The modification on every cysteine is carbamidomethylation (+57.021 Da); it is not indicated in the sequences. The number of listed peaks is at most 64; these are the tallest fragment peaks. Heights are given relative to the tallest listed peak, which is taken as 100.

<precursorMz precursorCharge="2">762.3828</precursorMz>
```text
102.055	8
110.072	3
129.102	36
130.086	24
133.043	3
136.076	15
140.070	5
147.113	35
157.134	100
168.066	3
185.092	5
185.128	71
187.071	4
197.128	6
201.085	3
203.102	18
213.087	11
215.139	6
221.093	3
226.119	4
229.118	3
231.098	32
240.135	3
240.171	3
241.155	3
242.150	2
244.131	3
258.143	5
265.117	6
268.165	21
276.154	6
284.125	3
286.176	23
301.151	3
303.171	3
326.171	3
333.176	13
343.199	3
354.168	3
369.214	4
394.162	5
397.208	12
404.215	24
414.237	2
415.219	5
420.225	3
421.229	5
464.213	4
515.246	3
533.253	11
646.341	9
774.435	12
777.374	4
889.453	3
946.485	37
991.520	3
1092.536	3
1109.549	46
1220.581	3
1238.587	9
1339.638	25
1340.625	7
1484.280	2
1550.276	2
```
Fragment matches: 102.055 -> immonium E | 129.102 -> y1-H2O | 130.086 -> y1-NH3 | 136.076 -> immonium Y | 147.113 -> y1 | 157.134 -> a2 | 185.128 -> b2 | 187.071 -> GE internal | 197.128 -> LT-H2O internal | 203.102 -> TE-CO internal | 213.087 -> TE-H2O internal | 215.139 -> LT internal | 221.093 -> YG internal | 231.098 -> TE internal | 244.131 -> DK internal | 258.143 -> y2-H2O | 268.165 -> b3-H2O | 276.154 -> y2 | 286.176 -> b3 | 301.151 -> GDK internal | 333.176 -> y3 | 394.162 -> TEY internal | 397.208 -> b4-H2O | 404.215 -> y4 | 414.237 -> GDKL internal | 415.219 -> b4 | 464.213 -> YGDK internal | 515.246 -> y5-H2O | 533.253 -> y5 | 646.341 -> y6 | 774.435 -> y7 | 946.485 -> y9 | 1109.549 -> y10 | 1220.581 -> y11-H2O | 1238.587 -> y11 | 1339.638 -> y12
Top hit: ALTEYGDKLEAGEK (99%)
Mods: none
Molecular formula: C66H106N16O25
Precursor error: -0.3 ppm
Bonds covered: 11 of 13
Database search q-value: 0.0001
Protein: Chaperone protein DnaK (dnaK, Q0K757)
Residues: 550-563
Species: Cupriavidus necator
Order not shown by the fragments: A1-L2, G6-D7

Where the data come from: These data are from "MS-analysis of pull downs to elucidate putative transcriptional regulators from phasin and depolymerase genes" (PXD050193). Sample: Cupriavidus necator H16. The sample: strain: Re2058/pCB113 (derived from H16); material: promoter pull-down eluate from crude protein extract; medium: mineral salts medium with canola oil and urea; treatment: promoter DNA pull-down. Enzymatic digestion was performed using trypsin. Note that the instrument was Q Exactive HF. Where isotope peaks gave a fragment's charge, it was converted to its singly charged m/z.